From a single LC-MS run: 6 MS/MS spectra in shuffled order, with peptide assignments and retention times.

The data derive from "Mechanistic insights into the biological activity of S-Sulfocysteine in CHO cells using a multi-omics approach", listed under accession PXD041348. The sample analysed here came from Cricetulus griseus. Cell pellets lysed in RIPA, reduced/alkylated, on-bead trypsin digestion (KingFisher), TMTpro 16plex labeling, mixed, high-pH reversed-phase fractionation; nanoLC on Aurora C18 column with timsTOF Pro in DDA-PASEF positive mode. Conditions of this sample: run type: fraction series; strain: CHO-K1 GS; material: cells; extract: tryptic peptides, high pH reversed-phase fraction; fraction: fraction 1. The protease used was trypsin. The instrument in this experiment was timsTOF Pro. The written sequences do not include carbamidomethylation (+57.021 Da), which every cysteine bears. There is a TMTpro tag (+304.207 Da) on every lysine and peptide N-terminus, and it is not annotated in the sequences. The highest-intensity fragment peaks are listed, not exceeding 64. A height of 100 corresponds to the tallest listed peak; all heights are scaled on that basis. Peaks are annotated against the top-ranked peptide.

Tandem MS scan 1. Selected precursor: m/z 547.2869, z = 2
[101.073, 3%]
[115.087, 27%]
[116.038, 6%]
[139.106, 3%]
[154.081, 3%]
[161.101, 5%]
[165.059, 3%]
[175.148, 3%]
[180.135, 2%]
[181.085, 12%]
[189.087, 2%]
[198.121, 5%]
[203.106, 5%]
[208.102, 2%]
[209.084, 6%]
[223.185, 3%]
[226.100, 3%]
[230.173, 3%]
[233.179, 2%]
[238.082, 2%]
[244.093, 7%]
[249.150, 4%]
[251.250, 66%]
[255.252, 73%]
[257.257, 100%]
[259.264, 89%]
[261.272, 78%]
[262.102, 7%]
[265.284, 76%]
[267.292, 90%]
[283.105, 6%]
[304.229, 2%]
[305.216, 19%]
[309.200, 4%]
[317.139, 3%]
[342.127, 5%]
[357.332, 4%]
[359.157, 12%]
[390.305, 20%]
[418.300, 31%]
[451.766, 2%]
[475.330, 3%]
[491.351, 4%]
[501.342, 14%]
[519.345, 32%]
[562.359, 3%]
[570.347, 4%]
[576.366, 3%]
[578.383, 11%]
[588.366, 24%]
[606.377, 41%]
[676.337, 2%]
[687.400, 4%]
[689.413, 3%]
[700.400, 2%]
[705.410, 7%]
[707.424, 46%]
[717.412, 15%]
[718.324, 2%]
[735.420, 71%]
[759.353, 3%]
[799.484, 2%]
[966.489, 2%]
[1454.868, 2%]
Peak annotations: 262.102 (y2+); 359.157 (y3+); 418.300 (b1+); 519.345 (b2+); 606.377 (b3+); 735.420 (b4+); 244.093 (y2-H2O+); 342.127 (y3-NH3+); 501.342 (b2-H2O+); 588.366 (b3-H2O+); 717.412 (b4-H2O+); 390.305 (a1+); 491.351 (a2+); 578.383 (a3+); 707.424 (a4+); 305.216 (whole tag)
Call: ITSEPQD (95%)
Retention time: 64.2 min

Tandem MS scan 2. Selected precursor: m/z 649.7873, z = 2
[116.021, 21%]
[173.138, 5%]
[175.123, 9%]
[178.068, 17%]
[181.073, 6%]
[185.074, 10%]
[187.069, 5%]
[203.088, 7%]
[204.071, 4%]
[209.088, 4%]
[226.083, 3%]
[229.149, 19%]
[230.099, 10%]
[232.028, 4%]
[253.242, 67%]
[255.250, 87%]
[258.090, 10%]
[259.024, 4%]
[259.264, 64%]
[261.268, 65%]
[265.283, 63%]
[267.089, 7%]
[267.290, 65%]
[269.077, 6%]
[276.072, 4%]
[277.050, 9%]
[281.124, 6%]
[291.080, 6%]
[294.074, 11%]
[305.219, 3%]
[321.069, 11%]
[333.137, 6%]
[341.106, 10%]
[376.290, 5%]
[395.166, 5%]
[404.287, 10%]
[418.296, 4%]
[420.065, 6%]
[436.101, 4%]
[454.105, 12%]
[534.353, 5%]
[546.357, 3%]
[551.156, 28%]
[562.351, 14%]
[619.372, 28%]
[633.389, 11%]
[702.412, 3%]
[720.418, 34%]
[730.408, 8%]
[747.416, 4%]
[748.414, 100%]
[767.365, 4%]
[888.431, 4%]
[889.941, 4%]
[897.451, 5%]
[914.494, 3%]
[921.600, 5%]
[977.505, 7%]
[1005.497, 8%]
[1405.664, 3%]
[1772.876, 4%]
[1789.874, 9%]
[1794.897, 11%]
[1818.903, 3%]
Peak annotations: 294.074 (y2+); 454.105 (y3+); 551.156 (y4+); 562.351 (b3+); 619.372 (b4+); 748.414 (b5+); 1005.497 (b7+); 730.408 (b5-H2O+); 376.290 (a1+); 534.353 (a3+); 720.418 (a5+); 977.505 (a7+)
Call: VGTGEPCCD (99%)
Retention time: 60.6 min

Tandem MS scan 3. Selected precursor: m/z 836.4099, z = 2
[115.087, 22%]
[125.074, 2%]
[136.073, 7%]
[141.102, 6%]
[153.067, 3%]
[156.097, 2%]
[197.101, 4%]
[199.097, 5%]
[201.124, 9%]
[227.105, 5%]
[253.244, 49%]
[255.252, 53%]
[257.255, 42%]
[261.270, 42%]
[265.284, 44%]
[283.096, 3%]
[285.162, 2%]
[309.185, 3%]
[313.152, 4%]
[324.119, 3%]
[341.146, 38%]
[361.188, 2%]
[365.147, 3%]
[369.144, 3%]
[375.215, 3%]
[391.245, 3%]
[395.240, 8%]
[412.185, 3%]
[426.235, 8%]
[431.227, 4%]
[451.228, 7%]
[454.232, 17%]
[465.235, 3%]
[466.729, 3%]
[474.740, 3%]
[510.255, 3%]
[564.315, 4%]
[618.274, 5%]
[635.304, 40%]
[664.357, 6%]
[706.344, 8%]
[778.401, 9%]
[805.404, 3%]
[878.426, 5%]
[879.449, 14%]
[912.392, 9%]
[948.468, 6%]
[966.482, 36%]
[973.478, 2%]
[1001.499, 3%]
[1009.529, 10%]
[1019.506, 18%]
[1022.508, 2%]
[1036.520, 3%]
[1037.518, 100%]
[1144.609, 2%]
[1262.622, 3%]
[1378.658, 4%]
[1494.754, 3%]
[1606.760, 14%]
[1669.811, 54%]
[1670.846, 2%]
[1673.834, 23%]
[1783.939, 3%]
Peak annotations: 635.304 (y5+); 706.344 (y6+); 664.357 (b4+); 778.401 (b5+); 879.449 (b6+); 966.482 (b7+); 1037.518 (b8+); 1262.622 (b10+); 618.274 (y5-NH3+); 948.468 (b7-H2O+); 1019.506 (b8-H2O+); 1009.529 (a8+); 341.146 (int. PQD); 412.185 (int. APQD); 454.232 (int. PQDI)
Call: SNGTNTSAPQDIY (99%)
Retention time: 79.6 min

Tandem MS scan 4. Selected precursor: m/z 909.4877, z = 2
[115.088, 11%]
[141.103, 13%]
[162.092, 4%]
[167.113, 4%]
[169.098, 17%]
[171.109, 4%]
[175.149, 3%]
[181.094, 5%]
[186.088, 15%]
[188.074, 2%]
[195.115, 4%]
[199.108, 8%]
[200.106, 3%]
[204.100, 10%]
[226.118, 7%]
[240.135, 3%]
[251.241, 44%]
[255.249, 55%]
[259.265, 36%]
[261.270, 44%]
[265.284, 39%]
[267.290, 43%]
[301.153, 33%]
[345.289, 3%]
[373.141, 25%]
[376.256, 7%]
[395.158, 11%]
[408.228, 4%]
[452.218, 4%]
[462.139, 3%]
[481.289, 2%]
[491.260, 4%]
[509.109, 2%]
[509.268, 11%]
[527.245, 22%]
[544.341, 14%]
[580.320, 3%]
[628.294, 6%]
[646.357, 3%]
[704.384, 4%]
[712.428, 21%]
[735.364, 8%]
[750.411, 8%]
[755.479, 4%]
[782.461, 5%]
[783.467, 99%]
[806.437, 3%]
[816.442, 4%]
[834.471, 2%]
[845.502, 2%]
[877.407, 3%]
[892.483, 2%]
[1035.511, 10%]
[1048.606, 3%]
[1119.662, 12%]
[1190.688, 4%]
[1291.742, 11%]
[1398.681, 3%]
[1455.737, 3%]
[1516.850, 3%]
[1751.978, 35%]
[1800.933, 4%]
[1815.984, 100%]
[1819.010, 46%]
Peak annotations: 204.100 (y2+); 301.153 (y3+); 527.245 (y5+); 628.294 (y6+); 1035.511 (y11+); 376.256 (b1+); 544.341 (b3+); 712.428 (b5+); 783.467 (b6+); 1048.606 (b9+); 1119.662 (b10+); 1190.688 (b11+); 1291.742 (b12+); 186.088 (y2-H2O+); 755.479 (a6+); 240.135 (int. APA)
Call: APAPAAPPAAATPEPQG (99%)
Retention time: 84.6 min

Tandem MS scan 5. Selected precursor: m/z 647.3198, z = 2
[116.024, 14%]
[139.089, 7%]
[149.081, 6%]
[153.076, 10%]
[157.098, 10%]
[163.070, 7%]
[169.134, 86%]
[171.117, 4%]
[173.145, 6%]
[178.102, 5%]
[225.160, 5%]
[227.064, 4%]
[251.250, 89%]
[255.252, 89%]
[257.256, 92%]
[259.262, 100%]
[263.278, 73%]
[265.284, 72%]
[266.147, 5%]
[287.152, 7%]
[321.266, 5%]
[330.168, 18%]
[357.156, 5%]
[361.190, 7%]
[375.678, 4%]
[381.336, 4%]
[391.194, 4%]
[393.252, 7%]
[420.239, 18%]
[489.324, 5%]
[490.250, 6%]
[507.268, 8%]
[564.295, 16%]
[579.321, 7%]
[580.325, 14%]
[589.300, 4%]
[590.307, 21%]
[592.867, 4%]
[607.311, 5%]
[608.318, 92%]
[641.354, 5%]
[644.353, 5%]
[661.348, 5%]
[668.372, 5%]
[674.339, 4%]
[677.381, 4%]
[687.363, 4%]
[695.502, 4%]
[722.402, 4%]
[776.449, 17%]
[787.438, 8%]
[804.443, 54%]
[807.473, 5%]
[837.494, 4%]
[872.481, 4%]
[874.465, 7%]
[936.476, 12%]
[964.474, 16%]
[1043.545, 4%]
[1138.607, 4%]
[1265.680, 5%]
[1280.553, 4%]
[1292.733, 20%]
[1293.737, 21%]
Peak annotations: 330.168 (y3+); 420.239 (b1+); 507.268 (b2+); 608.318 (b3+); 804.443 (b5+); 964.474 (b6+); 590.307 (b3-H2O+); 687.363 (b4-H2O+); 580.325 (a3+); 776.449 (a5+); 936.476 (a6+); 357.156 (int. PVC)
Call: DSTPVCPVD (98%)
Retention time: 76.0 min

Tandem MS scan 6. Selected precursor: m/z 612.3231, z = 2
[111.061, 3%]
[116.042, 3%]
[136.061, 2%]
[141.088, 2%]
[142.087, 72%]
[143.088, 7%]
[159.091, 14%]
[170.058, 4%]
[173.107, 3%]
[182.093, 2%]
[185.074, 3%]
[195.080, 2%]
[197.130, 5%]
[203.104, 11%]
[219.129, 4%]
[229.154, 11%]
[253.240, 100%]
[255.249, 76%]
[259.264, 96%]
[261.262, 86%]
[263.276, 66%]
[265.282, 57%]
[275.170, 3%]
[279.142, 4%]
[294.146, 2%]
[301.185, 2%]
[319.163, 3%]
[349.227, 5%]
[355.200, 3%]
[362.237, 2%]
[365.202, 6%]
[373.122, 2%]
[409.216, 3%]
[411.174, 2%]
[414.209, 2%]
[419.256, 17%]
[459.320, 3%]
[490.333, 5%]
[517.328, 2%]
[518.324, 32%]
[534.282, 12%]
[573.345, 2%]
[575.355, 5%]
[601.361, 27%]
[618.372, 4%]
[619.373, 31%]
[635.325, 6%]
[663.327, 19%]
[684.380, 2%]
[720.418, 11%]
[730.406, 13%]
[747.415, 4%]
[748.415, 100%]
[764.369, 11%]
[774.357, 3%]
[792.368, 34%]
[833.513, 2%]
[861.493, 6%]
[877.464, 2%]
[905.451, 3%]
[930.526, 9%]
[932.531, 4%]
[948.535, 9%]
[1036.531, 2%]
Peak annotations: 362.237 (b1+); 419.256 (b2+); 518.324 (b3+); 619.373 (b4+); 748.415 (b5+); 861.493 (b6+); 948.535 (b7+); 601.361 (b4-H2O+); 730.406 (b5-H2O+); 930.526 (b7-H2O+); 490.333 (a3+); 720.418 (a5+)
Call: GGVTEISAAD (99%)
Retention time: 80.1 min